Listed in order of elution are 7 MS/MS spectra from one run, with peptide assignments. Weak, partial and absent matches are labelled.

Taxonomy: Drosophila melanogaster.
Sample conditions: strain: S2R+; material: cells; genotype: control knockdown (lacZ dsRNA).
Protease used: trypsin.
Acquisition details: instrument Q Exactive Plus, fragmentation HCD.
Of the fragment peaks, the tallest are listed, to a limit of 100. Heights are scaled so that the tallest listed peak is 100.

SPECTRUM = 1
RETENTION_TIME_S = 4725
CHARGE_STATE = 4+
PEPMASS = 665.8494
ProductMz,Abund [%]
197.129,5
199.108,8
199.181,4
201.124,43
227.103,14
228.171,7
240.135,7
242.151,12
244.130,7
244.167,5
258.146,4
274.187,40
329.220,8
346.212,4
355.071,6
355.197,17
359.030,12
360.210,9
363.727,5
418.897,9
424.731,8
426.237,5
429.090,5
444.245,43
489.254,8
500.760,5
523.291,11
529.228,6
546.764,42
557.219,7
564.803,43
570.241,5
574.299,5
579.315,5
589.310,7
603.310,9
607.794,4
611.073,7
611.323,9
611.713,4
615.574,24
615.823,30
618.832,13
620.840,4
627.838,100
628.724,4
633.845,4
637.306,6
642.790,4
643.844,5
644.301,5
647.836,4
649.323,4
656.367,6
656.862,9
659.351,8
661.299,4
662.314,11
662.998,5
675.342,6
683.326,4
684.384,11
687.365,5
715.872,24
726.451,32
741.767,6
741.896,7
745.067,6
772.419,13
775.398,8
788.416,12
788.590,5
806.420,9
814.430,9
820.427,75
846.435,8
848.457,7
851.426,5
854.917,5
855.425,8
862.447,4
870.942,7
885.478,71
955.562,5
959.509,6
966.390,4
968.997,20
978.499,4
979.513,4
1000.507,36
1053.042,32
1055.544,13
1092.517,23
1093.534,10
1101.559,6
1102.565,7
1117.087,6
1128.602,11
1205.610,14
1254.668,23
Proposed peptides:
1) TVPEKPAPVEEDIPSDTQPPKKEK picked at isotope +1 (99%)
Fragment assignments: 201.12: b2 | 258.15: y2-H2O | 355.20: int. PEK | 363.73: y6²⁺ | 418.90: y11³⁺ | 426.24: int. EKPA | 523.29: int. PEKPA | 529.23: int. PSDTQ | 570.24: int. PVEED | 579.32: y10²⁺ | 589.31: b11²⁺ | 615.57: y22⁴⁺ | 615.82: y22⁴⁺+i | 618.83: y11-H2O²⁺ | 627.84: y11²⁺ | 683.33: int. PVEEDI | 684.38: y12²⁺ | 726.45: y6 | 741.90: y13²⁺ | 745.07: y20³⁺ | 806.42: y14²⁺ | 820.43: y22³⁺ | 870.94: y15²⁺ | 955.56: y8 | 969.00: y17²⁺ | 1053.04: y19²⁺ | 1117.09: y20²⁺ | 1254.67: y11

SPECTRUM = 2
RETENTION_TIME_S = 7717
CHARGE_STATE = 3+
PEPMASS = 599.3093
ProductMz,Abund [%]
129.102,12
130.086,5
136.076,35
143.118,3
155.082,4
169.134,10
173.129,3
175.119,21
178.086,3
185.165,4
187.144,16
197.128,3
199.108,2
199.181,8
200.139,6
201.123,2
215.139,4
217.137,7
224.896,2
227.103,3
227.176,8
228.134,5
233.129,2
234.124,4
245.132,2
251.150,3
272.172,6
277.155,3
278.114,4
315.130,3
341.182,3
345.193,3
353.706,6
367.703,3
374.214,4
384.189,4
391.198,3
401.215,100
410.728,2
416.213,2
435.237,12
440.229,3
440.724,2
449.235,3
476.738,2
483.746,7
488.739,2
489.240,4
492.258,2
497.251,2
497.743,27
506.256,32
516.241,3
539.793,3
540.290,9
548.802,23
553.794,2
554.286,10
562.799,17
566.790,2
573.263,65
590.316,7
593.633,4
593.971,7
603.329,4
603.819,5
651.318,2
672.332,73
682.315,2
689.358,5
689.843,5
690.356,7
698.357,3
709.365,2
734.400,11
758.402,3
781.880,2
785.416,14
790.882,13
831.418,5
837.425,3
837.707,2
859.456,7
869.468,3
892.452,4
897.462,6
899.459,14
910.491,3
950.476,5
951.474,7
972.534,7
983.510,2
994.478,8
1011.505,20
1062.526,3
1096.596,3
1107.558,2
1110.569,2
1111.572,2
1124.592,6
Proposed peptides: no peptide assigned

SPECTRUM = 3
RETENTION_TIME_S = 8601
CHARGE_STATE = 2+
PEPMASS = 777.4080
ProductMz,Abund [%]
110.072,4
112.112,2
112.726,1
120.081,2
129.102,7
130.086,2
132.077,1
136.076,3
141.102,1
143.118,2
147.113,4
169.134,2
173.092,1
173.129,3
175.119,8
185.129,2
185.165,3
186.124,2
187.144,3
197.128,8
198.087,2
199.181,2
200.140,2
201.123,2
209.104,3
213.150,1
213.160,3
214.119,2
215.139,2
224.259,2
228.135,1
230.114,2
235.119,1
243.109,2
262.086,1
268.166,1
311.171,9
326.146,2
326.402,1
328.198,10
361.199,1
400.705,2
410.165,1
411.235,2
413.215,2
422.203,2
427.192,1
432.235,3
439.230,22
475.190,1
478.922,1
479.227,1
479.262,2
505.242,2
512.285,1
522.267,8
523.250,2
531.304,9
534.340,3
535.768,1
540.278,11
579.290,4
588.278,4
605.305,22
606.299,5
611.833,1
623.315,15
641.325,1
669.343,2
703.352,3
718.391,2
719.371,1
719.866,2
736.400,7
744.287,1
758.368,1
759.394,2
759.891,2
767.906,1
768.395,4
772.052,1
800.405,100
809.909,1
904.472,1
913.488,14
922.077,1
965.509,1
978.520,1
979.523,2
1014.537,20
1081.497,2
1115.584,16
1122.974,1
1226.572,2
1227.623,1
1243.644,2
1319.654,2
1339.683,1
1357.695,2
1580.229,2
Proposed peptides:
1) (+26)-LGNQTTIPGDVAWR (85%)
Fragment assignments: 112.11: a1 | 169.13: a2 | 175.12: y1 | 187.14: int. TI-CO | 197.13: b2 | 215.14: int. TI | 230.11: int. QT | 243.11: int. NQ | 268.17: int. IPG | 311.17: b3 | 361.20: y2 | 400.71: y7²⁺ | 411.24: a4 | 422.20: b4-NH3 | 432.24: y3 | 439.23: b4 | 512.29: a5 | 522.27: b5-H2O | 523.25: b5-NH3 | 531.30: y4 | 540.28: b5 | 623.32: b6-H2O | 641.33: b6 | 703.35: y6 | 736.40: b7-H2O | 768.40: parent-H2O²⁺ | 800.41: y7 | 913.49: y8 | 1014.54: y9 | 1115.58: y10 | 1243.64: y11 | 1339.68: y12-H2O | 1357.70: y12

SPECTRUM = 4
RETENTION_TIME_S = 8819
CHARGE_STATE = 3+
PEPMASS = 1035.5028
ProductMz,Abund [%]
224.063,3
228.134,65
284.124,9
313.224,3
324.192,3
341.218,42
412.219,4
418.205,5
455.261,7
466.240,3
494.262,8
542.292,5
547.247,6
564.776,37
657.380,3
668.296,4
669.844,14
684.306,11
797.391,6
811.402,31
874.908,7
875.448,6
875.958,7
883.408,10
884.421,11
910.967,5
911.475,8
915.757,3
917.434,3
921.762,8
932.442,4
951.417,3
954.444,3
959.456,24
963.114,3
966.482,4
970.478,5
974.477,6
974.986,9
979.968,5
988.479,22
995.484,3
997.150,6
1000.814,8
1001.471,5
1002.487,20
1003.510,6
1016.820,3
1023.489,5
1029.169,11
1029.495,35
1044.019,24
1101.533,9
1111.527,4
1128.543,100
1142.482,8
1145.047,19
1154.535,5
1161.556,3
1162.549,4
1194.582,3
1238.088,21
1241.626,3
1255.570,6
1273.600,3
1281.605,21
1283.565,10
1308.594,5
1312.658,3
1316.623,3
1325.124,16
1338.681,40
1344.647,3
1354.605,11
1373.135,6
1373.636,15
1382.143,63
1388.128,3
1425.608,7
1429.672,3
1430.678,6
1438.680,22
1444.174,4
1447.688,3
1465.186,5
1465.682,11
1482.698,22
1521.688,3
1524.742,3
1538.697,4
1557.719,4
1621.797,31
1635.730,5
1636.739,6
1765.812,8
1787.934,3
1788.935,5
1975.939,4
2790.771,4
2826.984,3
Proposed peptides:
1) NLINSSWSDHEAKPGEPIPFSIHEQDR picked at isotope +1 (99%)
Fragment assignments: 228.13: b2 | 284.12: int. PGE | 313.22: a3 | 324.19: b3-NH3 | 341.22: b3 | 412.22: int. KPGE | 418.21: y3 | 455.26: b4 | 466.24: int. HEAK | 494.26: int. PGEPI | 542.29: b5 | 547.25: y4 | 564.78: y9²⁺ | 669.84: y11²⁺ | 684.31: y5 | 797.39: y6 | 811.40: y14²⁺ | 875.45: y15²⁺ | 883.41: b16²⁺ | 884.42: y7 | 910.97: y16²⁺ | 911.48: y16²⁺+i | 921.76: y24³⁺ | 959.46: y25³⁺ | 966.48: y17-H2O²⁺ | 979.97: b18-NH3²⁺ | 988.48: b18²⁺ | 997.15: y26³⁺ | 1029.17: parent-H2O³⁺ | 1029.50: parent-NH3³⁺ | 1044.02: y18²⁺ | 1101.53: y19²⁺ | 1111.53: y9-NH3 | 1128.54: y9 | 1145.05: y20²⁺ | 1238.09: y21²⁺ | 1241.63: y10 | 1255.57: a11 | 1281.61: y22²⁺ | 1283.57: b11 | 1325.12: y23²⁺ | 1338.68: y11 | 1354.61: b12 | 1373.14: y24-H2O²⁺ | 1373.64: y24-NH3²⁺ | 1382.14: y24²⁺ | 1429.67: y25-H2O²⁺ | 1438.68: y25²⁺ | 1465.19: b26²⁺ | 1465.68: b13-NH3 | 1482.70: b13 | 1524.74: y13 | 1621.80: y14 | 1765.81: b16 | 1975.94: b18

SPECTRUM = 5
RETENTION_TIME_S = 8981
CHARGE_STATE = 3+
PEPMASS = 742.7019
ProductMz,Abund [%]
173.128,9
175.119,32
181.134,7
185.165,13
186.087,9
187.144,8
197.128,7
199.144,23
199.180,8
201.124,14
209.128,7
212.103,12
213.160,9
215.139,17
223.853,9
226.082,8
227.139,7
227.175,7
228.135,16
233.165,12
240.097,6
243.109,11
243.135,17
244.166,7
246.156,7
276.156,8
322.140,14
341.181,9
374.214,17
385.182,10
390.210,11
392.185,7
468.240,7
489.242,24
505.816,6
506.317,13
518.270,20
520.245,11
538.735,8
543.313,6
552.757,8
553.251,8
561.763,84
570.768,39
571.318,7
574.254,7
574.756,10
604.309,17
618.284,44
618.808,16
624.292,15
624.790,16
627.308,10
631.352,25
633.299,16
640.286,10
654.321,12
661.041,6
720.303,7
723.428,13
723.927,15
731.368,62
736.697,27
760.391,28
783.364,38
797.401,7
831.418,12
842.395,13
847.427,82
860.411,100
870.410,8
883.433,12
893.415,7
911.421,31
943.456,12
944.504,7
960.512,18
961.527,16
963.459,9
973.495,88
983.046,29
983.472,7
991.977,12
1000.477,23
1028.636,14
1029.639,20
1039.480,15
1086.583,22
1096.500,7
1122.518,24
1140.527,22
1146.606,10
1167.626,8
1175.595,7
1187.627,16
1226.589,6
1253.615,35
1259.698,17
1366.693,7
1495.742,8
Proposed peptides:
1) (ac)-EGRPTAEQQTLIELEDQAR (45%)
Fragment assignments: 175.12: y1 | 187.14: int. TL-CO | 197.13: int. TL-H2O | 199.18: int. LI-CO | 215.14: int. TL | 227.18: int. LI | 243.14: int. IE | 246.16: y2 | 374.21: y3 | 385.18: b3 | 392.19: b7²⁺ | 489.24: y4 | 520.25: b9²⁺ | 561.76: b10-H2O²⁺ | 570.77: b10²⁺ | 618.28: y5 | 627.31: b11²⁺ | 654.32: b6 | 731.37: y6 | 736.70: parent-H2O³⁺ | 783.36: b7 | 842.40: y7-H2O | 860.41: y7 | 883.43: a8 | 893.42: b8-H2O | 911.42: b8 | 973.50: y8 | 1039.48: b9 | 1086.58: y9 | 1122.52: b10-H2O | 1140.53: b10 | 1187.63: y10 | 1253.62: b11 | 1366.69: b12 | 1495.74: b13

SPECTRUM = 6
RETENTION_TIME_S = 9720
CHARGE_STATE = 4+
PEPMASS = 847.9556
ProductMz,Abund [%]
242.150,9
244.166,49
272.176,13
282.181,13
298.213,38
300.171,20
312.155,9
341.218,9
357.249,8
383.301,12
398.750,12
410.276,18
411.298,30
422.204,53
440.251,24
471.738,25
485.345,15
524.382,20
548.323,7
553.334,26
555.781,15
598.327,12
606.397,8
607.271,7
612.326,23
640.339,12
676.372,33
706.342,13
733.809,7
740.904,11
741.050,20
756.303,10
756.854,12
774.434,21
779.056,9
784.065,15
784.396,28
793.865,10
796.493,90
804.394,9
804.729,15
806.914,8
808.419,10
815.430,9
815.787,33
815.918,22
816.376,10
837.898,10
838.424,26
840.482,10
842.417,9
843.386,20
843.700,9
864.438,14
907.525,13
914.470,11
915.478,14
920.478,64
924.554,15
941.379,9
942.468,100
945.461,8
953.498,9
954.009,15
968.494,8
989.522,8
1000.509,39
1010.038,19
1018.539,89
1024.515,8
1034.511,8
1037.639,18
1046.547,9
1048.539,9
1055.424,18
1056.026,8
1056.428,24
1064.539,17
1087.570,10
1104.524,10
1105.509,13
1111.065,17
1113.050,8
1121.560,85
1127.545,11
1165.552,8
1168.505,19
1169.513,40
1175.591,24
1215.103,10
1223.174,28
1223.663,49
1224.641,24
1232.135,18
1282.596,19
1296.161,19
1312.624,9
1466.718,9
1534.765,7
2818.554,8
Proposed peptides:
1) KGYEEVHVPALKPVPFDANEELQPVDKLPK picked at isotope +2 (99%)
Fragment assignments: 242.15: int. LQ | 244.17: y2 | 282.18: int. PAL | 312.16: int. PVD | 341.22: y6-H2O²⁺ | 357.25: y3 | 398.75: y7²⁺ | 410.28: int. PALK | 422.20: b7²⁺ | 440.25: int. PVDK | 471.74: b8²⁺ | 485.35: y4 | 553.33: int. PVDKL | 555.78: b10²⁺ | 606.40: int. PALKPV | 607.27: b5 | 612.33: b11²⁺ | 676.37: b12²⁺ | 706.34: b6 | 740.90: y13²⁺ | 741.05: b20³⁺ | 774.43: b14²⁺ | 784.07: b21³⁺ | 784.40: b21³⁺+i | 796.49: y7 | 815.43: y29⁴⁺ | 815.79: y22³⁺ | 864.44: b23³⁺ | 907.53: y8-NH3 | 914.47: a8 | 915.48: a8+i | 920.48: y16²⁺ | 924.55: y8 | 942.47: b8 | 954.01: b17²⁺ | 989.52: b18²⁺ | 1010.04: y18-NH3²⁺ | 1018.54: y18²⁺ | 1037.64: y9 | 1046.55: b19²⁺ | 1048.54: b28³⁺ | 1111.07: b20²⁺ | 1175.59: b21²⁺ | 1223.17: y22²⁺ | 1232.14: b22²⁺ | 1296.16: b23²⁺

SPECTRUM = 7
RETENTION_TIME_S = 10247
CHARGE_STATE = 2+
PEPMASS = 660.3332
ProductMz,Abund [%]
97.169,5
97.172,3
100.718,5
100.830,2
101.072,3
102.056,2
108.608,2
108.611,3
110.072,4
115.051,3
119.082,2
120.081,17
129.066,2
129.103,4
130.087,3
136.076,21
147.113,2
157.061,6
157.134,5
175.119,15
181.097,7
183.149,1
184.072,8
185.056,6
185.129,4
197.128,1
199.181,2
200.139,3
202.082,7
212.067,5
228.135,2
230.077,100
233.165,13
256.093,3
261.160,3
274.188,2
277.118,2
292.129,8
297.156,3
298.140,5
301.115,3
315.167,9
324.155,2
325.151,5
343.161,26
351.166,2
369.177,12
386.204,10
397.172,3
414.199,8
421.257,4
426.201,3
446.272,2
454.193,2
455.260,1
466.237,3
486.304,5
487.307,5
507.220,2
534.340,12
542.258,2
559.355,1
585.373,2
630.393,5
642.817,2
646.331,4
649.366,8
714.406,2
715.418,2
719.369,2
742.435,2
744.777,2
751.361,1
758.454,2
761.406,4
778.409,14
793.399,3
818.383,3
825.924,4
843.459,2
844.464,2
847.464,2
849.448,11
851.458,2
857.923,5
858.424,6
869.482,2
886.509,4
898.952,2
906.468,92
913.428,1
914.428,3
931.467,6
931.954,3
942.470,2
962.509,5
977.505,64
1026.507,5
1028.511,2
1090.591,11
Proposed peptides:
1) NN(deam)LAGAEDLFVR (90%)
2) N(deam)NLAGAEDLFVR (10%)
Fragment assignments (top candidate): 101.07: int. AG-CO | 102.06: imm. E | 120.08: imm. F | 129.07: int. AG | 157.13: int. LA-CO | 175.12: y1 | 185.13: int. LA | 202.08: a2 | 212.07: b2-H2O | 230.08: b2 | 233.17: int. LF-CO | 261.16: int. LF | 274.19: y2 | 315.17: a3 | 325.15: b3-H2O | 343.16: b3 | 386.20: a4 | 397.17: b4-NH3 | 414.20: b4 | 421.26: y3 | 454.19: b5-NH3 | 534.34: y4 | 542.26: b6 | 649.37: y5 | 778.41: y6 | 849.45: y7 | 906.47: y8 | 977.51: y9 | 1090.59: y10